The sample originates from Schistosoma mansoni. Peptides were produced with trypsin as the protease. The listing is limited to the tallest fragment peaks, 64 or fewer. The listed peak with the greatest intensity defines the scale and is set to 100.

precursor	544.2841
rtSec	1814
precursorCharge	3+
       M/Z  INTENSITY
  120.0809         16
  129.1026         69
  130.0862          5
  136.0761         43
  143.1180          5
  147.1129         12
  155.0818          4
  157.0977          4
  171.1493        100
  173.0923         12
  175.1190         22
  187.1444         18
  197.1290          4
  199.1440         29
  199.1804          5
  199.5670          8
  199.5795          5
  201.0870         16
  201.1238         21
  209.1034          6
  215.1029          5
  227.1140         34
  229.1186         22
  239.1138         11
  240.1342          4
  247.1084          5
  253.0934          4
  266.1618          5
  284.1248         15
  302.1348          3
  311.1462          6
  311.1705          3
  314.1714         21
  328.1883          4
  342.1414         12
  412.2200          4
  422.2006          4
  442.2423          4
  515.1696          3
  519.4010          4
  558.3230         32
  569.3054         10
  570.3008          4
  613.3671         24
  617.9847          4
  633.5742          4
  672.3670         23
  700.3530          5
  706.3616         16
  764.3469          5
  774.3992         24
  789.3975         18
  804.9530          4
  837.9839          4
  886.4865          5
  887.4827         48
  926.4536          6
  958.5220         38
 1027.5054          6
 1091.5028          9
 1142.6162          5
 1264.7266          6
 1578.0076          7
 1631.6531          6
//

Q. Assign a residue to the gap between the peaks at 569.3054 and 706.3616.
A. A gap of 137.0562 fits histidine (H), residue mass 137.0589.

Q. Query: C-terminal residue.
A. Alanine (A)

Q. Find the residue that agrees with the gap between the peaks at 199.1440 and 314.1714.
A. Here the gap is 115.0274, a match for aspartate (D) with its residue mass of 115.0269.

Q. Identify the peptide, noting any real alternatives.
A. VVDLITHM[+15.9949]HKVDHA
Est. probability: 99%

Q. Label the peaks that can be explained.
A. 171.1493 [a2] | 199.1440 [b2] | 209.1034 [y2-H2O] | 227.1140 [y2] | 314.1714 [b3] | 328.1883 [int(VDL)] | 342.1414 [y3] | 569.3054 [y5] | 706.3616 [y6] | 789.3975 [y7-CH4SO] | 926.4536 [y8-CH4SO] | 1027.5054 [y9-CH4SO] | 1091.5028 [y9]

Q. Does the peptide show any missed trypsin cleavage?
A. 1 skipped, after K10.

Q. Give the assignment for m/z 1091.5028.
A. The ion y9 accounts for m/z 1091.5028: the last 9 residues (THMHKVDHA), charge 1+.

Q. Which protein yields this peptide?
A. Glyceraldehyde-3-phosphate dehydrogenase (P20287), residues 325 to 338.

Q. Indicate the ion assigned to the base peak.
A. What appears at m/z 171.1493 is a2, namely the first 2 residues (VV), charge 1+, minus CO.